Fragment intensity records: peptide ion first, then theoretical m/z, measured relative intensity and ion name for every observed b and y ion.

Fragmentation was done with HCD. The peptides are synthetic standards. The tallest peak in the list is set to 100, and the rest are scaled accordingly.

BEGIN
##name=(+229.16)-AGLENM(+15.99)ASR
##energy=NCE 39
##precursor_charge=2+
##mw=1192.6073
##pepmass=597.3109
peak	Product m/z	Relative %	assignment
1	175.119	100	y1
2	262.151	19	y2
3	301.207	54	b1
4	333.188	30	y3
5	358.229	23	b2
6	471.313	50	b3
7	480.223	3	y4
8	594.266	13	y5
9	600.355	83	b4
10	714.398	66	b5
11	723.309	2	y6
12	861.434	9	b6
13	893.415	7	y8
14	932.471	8	b7
END

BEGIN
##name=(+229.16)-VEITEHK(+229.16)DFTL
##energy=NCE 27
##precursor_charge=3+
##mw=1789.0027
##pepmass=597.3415
peak	Product m/z	Relative %	assignment
1	233.150	31	y2
2	458.281	25	b2
3	469.761	87	b6++
4	495.285	100	y6++
5	559.806	19	y7++
6	571.365	19	b3
7	610.330	12	y8++
8	648.390	56	b7++
9	666.872	19	y9++
10	672.413	25	b4
11	705.903	44	b8++
12	779.438	31	b9++
13	801.456	62	b5
14	829.961	6	b10++
15	852.503	50	y5
16	989.562	12	y6
END

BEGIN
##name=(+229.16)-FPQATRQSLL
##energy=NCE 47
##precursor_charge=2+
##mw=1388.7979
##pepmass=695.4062
peak	Product m/z	Relative %	assignment
1	132.102	6	y1
2	245.186	5	y2
3	377.239	100	b1
4	460.277	2	y4
5	465.772	8	b6++
6	474.291	8	b2
7	573.317	2	b8++
8	602.350	37	b3
9	616.378	7	y5
10	673.387	23	b4
11	774.435	9	b5
12	788.462	8	y7
13	916.521	6	y8
14	930.536	1	b6
15	1013.574	29	y9
END

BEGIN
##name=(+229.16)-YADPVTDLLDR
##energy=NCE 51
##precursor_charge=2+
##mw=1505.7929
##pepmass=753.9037
peak	Product m/z	Relative %	assignment
1	175.119	100	y1
2	290.146	9	y2
3	393.234	39	b1
4	403.230	6	y3
5	464.271	24	b2
6	516.314	36	y4
7	579.298	97	b3
8	631.341	3	y5
9	676.350	13	b4
10	732.389	2	y6
11	775.419	4	b5
12	831.457	1	y7
13	928.510	12	y8
14	991.493	4	b7
END

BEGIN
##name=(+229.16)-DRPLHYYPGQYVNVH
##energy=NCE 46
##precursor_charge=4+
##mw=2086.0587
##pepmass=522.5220
peak	Product m/z	Relative %	assignment
1	156.077	87	y1
2	251.153	4	b2++
3	255.145	19	y2
4	283.503	1	b5+++
5	299.679	1	b3++
6	345.197	8	b1
7	356.221	8	b4++
8	369.188	13	y3
9	424.751	100	b5++
10	468.257	9	y4
11	501.298	4	b2
12	506.282	53	b6++
13	587.814	18	b7++
14	631.320	2	y5
15	636.340	2	b8++
16	664.851	3	b9++
17	711.435	6	b4
18	816.400	1	y7
19	848.494	9	b5
20	1011.557	2	b6
21	1174.621	1	b7
END

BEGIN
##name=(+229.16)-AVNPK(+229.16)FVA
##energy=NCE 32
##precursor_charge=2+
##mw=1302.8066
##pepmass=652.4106
peak	Product m/z	Relative %	assignment
1	301.207	44	b1
2	400.276	41	b2
3	484.818	38	b5++
4	514.319	45	b3
5	558.352	74	b6++
6	607.887	100	b7++
7	611.371	1	b4
8	693.450	3	y4
9	790.502	41	y5
10	904.545	20	y6
11	1003.614	14	y7
END

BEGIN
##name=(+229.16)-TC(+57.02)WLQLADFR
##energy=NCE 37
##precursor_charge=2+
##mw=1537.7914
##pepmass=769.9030
peak	Product m/z	Relative %	assignment
1	175.119	15	y1
2	322.187	100	y2
3	331.218	8	b1
4	437.214	2	y3
5	491.249	13	b2
6	621.336	2	y5
7	677.328	16	b3
8	749.394	3	y6
9	790.412	15	b4
10	862.478	3	y7
11	918.471	19	b5
12	1031.555	6	b6
13	1048.557	3	y8
14	1102.592	4	b7
15	1208.588	5	y9
16	1217.619	19	b8
17	1364.687	2	b9
END

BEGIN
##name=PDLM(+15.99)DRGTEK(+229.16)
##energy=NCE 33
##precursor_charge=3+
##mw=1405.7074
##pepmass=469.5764
peak	Product m/z	Relative %	assignment
1	213.087	28	b2
2	326.171	4	b3
3	372.671	2	b6++
4	376.276	7	y1
5	410.248	15	y5++
6	467.761	16	y6++
7	473.206	1	b4
8	505.318	6	y2
9	541.279	21	y7++
10	597.821	51	y8++
11	606.366	2	y3
12	655.335	100	y9++
13	663.387	6	y4
END

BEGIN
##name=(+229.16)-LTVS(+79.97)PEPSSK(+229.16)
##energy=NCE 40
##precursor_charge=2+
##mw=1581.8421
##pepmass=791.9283
peak	Product m/z	Relative %	assignment
1	343.254	64	b1
2	376.276	37	y1
3	444.302	65	b2
4	463.308	20	y2
5	543.370	18	b3
6	550.340	9	y3
7	647.393	100	y4
8	776.435	7	y5
9	873.488	26	y6
END